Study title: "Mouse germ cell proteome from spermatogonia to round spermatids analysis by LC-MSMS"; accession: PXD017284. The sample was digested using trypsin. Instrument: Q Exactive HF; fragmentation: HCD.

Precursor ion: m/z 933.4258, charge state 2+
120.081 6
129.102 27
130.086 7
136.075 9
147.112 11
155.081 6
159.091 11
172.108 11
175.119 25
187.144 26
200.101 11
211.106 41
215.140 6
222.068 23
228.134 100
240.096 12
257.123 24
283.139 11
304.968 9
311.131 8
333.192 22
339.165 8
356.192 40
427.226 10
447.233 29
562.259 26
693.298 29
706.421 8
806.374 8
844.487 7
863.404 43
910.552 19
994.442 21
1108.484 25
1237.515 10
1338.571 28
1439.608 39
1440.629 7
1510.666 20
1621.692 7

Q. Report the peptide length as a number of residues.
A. Peptide length = 16 residues.

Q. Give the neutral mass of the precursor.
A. 1864.837 Da, the result of (m/z minus 1.00728) times 2.

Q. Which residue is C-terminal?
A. K, lysine.

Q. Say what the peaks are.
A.
- y1 +K, 147.11
- y2 +W, 333.19
- y3 +N, 447.23
- y4 +D, 562.26
- y5 +M, 693.30
- y6 +L, 806.37
- y7 +G, 863.40
- y8 +M, 994.44
- y9 +N, 1108.48
- y10 +E, 1237.52
- y11 +T, 1338.57
- y12 +T, 1439.61
- y13 +A, 1510.67
- b2 +VQ, 228.13
- b3 +Q, 356.19
- b4 +A, 427.23
- y1-H2O, 129.10
- y1-NH3, 130.09
- y14-NH3, 1621.69
- b2-NH3, 211.11
- b3-NH3, 339.17
- internal QA-CO, 172.11
- internal QA, 200.10
- internal QQ, 257.12
- imm(W), 159.09

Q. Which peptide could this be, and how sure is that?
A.
  VQQATTENMGLMDNWK, 0.99